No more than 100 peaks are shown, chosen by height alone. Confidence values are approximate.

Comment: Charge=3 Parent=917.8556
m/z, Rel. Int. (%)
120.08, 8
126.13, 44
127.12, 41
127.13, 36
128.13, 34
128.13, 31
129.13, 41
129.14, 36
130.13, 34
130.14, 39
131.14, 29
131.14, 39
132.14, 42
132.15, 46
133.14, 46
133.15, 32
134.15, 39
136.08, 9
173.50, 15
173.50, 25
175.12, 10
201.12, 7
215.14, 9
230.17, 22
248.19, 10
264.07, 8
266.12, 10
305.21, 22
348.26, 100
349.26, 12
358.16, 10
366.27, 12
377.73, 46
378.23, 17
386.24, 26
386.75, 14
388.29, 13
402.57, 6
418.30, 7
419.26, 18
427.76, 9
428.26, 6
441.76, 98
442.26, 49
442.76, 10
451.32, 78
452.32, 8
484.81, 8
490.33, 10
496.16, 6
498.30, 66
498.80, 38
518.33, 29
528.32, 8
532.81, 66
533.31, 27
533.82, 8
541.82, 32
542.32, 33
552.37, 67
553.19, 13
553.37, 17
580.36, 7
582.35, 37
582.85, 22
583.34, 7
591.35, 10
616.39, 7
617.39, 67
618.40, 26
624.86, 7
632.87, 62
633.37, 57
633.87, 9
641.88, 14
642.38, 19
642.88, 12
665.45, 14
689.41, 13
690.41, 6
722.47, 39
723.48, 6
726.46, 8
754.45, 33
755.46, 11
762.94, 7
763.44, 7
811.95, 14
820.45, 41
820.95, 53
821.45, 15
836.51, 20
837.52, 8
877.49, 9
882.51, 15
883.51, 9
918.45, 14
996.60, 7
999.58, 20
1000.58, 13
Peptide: [TMTpro]-NVVHQLSVTLEDLYNGITK[TMTpro]
How sure: firm
Modifications: a TMTpro tag on the N-terminus and a TMTpro tag on K19 | Formula: C111[13C]14H205N27[15N]4O37 | Matched intensity: 83% | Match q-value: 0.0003 | Protein: DnaJ (Hsp40) homolog, subfamily A, member 4 (Dnaja4, Q4QR73) | Protein positions: 265-283 | Organism: Rattus norvegicus | Order not shown by the fragments: L10-E11
Annotation: 126.13 reporter; 127.12 reporter; 127.13 reporter; 128.13 reporter; 128.13 reporter; 129.13 reporter; 129.14 reporter; 130.13 reporter; 130.14 reporter; 131.14 reporter; 131.14 reporter; 132.14 reporter; 132.15 reporter; 133.14 reporter; 133.15 reporter; 134.15 reporter; 136.08 immonium Y; 201.12 internal-LS; 215.14 internal-TL; 266.12 internal-HQ; 305.21 tag ion; 358.16 internal-LED; 377.73 b4++; 378.23 b4++ isotope; 419.26 b1+; 441.76 b5++; 442.26 b5++ isotope; 442.76 b5++ 2nd isotope; 451.32 y1+; 452.32 y1+ isotope; 490.33 a2+; 498.30 b6++; 498.80 b6++ isotope; 518.33 b2+; 532.81 b7-H2O++; 533.31 b7-H2O++ isotope; 533.82 b7-H2O++ 2nd isotope; 541.82 b7++; 542.32 b7++ isotope; 552.37 y2+; 553.37 y2+ isotope; 582.35 b8-H2O++; 582.85 b8-H2O++ isotope; 591.35 b8++; 617.39 b3+; 618.40 b3+ isotope; 632.87 b9-H2O++; 633.37 b9-H2O++ isotope; 633.87 b9-H2O++ 2nd isotope; 641.88 b9++; 642.38 b9++ isotope; 642.88 b9++ 2nd isotope; 665.45 y3+; 689.41 b10-H2O++; 722.47 y4+; 723.48 y4+ isotope; 726.46 a4+; 754.45 b4+; 755.46 b4+ isotope; 762.94 b11++; 763.44 b11++ isotope; 820.45 b12++; 820.95 b12++ isotope; 821.45 b12++ 2nd isotope; 836.51 y5+; 837.52 y5+ isotope; 882.51 b5+; 883.51 b5+ isotope; 999.58 y6+; 1000.58 y6+ isotope

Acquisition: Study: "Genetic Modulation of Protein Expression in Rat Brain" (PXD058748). The sample originates from Rattus norvegicus. The peptides result from digestion with trypsin. Spectra were recorded on Orbitrap Fusion using HCD fragmentation.